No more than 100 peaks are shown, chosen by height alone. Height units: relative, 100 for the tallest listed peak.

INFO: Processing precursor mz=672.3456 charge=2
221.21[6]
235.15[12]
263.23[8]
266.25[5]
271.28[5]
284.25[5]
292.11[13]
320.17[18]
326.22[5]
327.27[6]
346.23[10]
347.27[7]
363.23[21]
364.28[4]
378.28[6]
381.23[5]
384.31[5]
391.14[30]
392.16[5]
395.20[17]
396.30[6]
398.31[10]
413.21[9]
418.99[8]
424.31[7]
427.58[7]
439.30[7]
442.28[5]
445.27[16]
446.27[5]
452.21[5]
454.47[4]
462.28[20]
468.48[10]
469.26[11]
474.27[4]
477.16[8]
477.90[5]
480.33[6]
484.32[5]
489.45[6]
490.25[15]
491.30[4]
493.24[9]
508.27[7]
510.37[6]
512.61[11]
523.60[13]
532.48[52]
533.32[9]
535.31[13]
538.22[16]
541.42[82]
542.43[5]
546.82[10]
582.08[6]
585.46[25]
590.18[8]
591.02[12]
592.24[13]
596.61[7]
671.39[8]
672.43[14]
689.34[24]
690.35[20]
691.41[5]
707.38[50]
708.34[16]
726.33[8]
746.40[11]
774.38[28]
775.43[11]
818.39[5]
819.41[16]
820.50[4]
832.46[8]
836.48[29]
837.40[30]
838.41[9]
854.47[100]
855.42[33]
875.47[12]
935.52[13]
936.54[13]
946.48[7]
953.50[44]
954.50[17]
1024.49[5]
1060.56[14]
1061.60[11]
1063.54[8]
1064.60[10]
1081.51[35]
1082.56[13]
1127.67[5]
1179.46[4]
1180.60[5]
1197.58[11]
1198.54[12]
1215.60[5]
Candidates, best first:
* VYGAVFHTANHK, 98%
Modifications: none | Molecular formula: C62H90N18O16 | Monoisotopic mass: 1342.6782 Da | Error: -1.2 ppm | Matched intensity: 61% | Backbone bonds with an ion: 10 of 11 | Protein match: Cyclic nucleotide-binding domain-containing protein (B9G79_04845, A0A1Z3N652) | Protein positions: 132-143 | Protein's organism: Bdellovibrio bacteriovorus | Observed mass: 1342.677 Da | Order taken from the database: V1-Y2
Marked peaks: [(284.25, "y2"), (398.31, "y3"), (469.26, "y4"), (707.38, "y6"), (854.47, "y7"), (953.50, "y8"), (1024.49, "y9"), (1081.51, "y10"), (541.42, "y10 2+"), (263.23, "b2"), (320.17, "b3"), (391.14, "b4"), (490.25, "b5"), (774.38, "b7"), (875.47, "b8"), (946.48, "b9"), (1060.56, "b10"), (1197.58, "b11"), (266.25, "y2-H2O"), (381.23, "y3-NH3"), (452.21, "y4-NH3"), (689.34, "y6-H2O"), (837.40, "y7-NH3"), (935.52, "y8-H2O"), (1063.54, "y10-H2O"), (532.48, "y10-H2O 2+"), (1180.60, "b11-NH3"), (235.15, "a2"), (292.11, "a3"), (363.23, "a4"), (462.28, "a5"), (746.40, "a7"), (392.16, "b4 M+1"), (491.30, "b5 M+1"), (708.34, "y6 M+1"), (775.43, "b7 M+1"), (838.41, "y7-NH3 M+1"), (855.42, "y7 M+1"), (954.50, "y8 M+1"), (1061.60, "b10 M+1"), (1082.56, "y10 M+1")]

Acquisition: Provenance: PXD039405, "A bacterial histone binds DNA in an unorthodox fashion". Experimental condition: organism: Bdellovibrio bacteriovorus; material: cells; extract: sucrose gradient top fraction (soluble cytosolic proteins); method: LTQ Orbitrap Velos, CID, 120 min stepped gradient. Digestion was done with trypsin. The spectra were recorded with CID fragmentation. Fragment masses are of low resolution, good to about 0.5 m/z.